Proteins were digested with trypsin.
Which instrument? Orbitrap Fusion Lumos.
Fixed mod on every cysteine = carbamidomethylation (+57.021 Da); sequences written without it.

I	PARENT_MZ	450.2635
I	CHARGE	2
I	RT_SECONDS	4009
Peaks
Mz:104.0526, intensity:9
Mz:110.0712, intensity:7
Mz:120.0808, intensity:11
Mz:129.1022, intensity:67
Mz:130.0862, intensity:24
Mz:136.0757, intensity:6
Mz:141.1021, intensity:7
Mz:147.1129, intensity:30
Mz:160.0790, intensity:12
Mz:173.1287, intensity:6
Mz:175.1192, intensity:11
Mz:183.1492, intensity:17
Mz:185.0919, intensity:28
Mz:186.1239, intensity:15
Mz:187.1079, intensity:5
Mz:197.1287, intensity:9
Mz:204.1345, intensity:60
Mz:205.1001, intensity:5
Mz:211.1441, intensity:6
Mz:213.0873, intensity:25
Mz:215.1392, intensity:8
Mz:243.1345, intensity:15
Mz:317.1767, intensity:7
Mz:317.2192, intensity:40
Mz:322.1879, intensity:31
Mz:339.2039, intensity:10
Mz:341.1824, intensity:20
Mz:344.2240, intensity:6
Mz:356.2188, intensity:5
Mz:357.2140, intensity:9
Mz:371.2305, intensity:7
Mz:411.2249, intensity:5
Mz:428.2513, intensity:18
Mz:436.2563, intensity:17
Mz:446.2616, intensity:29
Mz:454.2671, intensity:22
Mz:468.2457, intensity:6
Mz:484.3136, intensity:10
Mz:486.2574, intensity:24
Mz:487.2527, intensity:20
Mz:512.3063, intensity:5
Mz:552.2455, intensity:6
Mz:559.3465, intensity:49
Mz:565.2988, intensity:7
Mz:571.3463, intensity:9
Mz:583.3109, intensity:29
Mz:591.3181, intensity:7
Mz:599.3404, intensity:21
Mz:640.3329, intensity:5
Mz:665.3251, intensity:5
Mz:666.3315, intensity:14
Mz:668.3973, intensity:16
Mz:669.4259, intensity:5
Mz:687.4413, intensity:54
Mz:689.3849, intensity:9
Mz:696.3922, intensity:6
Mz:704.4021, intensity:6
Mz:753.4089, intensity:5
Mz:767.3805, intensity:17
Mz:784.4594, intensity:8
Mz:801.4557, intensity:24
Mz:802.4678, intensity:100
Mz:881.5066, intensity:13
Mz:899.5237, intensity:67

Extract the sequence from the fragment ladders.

The precursor at m/z 450.2635 with charge 2+ has a neutral mass of 898.512 Da.

Reading the y ions from the C-terminus, with water plus a proton (19.018) as the start:
y1 147.1129: +128.0951 = K
y2 204.1345: +57.0216 = G
y3 317.2192: +113.0847 = L/I
y4 446.2616: +129.0424 = E
y5 559.3465: +113.0849 = L/I
y6 687.4413: +128.0948 = K
y7 802.4678: +115.0265 = D
Step from the final y ion to the whole peptide (MH+): 97.05 = P

Reading the b ions from the N-terminus, with a proton (1.007) as the start:
b2 213.0873: +212.0800 = possibly D + P (order not shown)
b3 341.1824: +128.0951 = K
b4 454.2671: +113.0847 = L/I
b5 583.3109: +129.0438 = E
b6 696.3922: +113.0813 = L/I
b7 753.4089: +57.0167 = G
Remainder from the last b ion to MH+ minus water: 128.10 = K

Spectrum assigned to PDKLEIGK (calc. 898.512 Da). These steps cannot tell L from I.

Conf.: 0.99
Assigned peaks:
- y1-18, 129.1022
- y1-17, 130.0862
- y1, 147.1129
- a2, 185.0919
- y2-18, 186.1239
- y2-17, 187.1079
- y2, 204.1345
- b2, 213.0873
- LE-28 internal, 215.1392
- LE internal, 243.1345
- y3, 317.2192
- b3, 341.1824
- y6^2+, 344.2240
- LEI internal, 356.2188
- DKL internal, 357.2140
- KLE internal, 371.2305
- y4-18, 428.2513
- b4-18, 436.2563
- y4, 446.2616
- b4, 454.2671
- KLEI internal, 484.3136
- DKLE internal, 486.2574
- y5, 559.3465
- b5-18, 565.2988
- b5, 583.3109
- a6, 668.3973
- y6-18, 669.4259
- y6, 687.4413
- b6, 696.3922
- b7, 753.4089
- y7-18, 784.4594
- y7, 802.4678
- p, 899.5237